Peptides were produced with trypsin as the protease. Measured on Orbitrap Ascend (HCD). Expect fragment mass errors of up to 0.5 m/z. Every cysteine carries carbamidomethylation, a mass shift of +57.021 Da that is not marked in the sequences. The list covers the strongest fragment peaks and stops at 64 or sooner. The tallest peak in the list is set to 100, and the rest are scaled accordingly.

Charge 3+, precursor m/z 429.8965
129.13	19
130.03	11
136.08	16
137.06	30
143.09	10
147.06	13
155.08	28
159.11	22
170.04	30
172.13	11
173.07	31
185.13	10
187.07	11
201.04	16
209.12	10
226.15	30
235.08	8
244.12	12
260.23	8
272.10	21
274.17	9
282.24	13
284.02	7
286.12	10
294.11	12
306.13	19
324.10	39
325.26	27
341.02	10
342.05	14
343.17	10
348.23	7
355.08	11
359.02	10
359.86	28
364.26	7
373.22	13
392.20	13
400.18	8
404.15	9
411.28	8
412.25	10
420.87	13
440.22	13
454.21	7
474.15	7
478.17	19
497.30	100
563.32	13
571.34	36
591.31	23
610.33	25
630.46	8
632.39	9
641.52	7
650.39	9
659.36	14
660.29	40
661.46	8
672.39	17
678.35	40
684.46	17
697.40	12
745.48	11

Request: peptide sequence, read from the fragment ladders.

The precursor at m/z 429.8965 with charge 3+ has a neutral mass of 1286.668 Da.

y series from the C-terminal end, starting value H2O + H+ (19.018):
y(n) 155.08: +136.06 = an unresolved gap
y(n) 226.15: +71.07 = A
y(n) 325.26: +99.11 = V
y(n) 440.22: +114.96 = D
y(n) 497.30: +57.08 = G
y(n) 610.33: +113.03 = L/I
y(n) 697.40: +87.07 = S
Delta (MH+ - last y): 590.27 = an unresolved gap

With a proton (1.007) as the starting point, the b ladder from the N-terminus reads:
b(n) 187.07: +186.06 = a gap that fits W, or A + D, or E + G, or S + V (order open)
b(n) 324.10: +137.03 = H
b(n) 478.17: +154.07 = a gap that fits G + P (order open)
b(n) 591.31: +113.14 = L/I
b(n) 678.35: +87.04 = S

Together the steps give [186.06]H[154.07]LSLGDVA[136.06], with each open stretch written as its mass. Leu and Ile weigh the same, so both are written L.

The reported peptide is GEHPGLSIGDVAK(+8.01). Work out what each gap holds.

186.06: GE, 186.064 by calculation
154.07: PG, 154.074 by calculation
136.06: K(+8.01), 136.109 by calculation
The whole peptide comes to 1286.671 Da, against 1286.668 measured.

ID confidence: 0.99
Matched peaks: 497.30 y5 | 660.29 b7-18 | 678.35 b7 | 324.10 b3 | 137.06 y1-18 | 226.15 y2 | 155.08 y1 | 325.26 y3 | 610.33 y6 | 591.31 b6 | 478.17 b5 | 306.13 b3-18 or y6^2+ | 440.22 y4 | 697.40 y7 | 187.07 b2 | 209.12 y2-17 | 661.46 b7-18 isotope